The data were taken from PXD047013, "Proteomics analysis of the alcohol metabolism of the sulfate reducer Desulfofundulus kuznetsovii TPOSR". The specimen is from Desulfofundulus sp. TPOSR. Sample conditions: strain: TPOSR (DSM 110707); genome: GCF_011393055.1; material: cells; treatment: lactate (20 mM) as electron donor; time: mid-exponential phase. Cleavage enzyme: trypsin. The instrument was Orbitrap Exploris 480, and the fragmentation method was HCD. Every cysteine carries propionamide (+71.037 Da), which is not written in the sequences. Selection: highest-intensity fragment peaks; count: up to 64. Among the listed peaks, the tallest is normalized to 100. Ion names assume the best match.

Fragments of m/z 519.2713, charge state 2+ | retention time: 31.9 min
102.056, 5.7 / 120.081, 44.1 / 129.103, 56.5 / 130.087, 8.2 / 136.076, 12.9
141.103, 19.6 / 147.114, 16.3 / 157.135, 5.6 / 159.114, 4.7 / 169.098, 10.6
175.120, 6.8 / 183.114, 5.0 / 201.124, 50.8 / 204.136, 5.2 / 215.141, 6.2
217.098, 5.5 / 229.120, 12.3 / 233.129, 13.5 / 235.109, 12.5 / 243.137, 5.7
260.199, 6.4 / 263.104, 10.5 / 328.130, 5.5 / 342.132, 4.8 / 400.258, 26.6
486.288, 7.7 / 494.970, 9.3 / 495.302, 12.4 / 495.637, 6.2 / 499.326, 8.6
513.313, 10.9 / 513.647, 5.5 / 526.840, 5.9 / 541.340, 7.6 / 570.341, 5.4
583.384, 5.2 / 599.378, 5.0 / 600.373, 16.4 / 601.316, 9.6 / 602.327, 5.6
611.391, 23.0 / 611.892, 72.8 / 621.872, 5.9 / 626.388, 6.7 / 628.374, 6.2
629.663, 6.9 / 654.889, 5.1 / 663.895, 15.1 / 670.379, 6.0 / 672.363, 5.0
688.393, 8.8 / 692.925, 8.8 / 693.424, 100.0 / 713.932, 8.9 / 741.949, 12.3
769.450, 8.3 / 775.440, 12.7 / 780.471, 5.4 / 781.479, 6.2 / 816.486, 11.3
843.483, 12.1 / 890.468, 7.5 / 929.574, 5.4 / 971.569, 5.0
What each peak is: y1-H2O (129.103), Imm-F (120.081), y4 (400.258), y1 (147.114), y7 (775.440), a2 (235.109), b2 (263.104), y5 (499.326), y1-NH3 (130.087), y8 (890.468), y6 (628.374), Imm-E (102.056), y2 (204.136)
Proposed peptide: FDFEVPVGK
How sure: high
Not ruled out: none
Mods: none; Formula: C50H72N10O14; Theoretical neutral mass: 1036.5229 Da; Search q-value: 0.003; From protein: NADH-quinone oxidoreductase subunit D (nuoD, A0A1M6KVT4); Residues: 240-248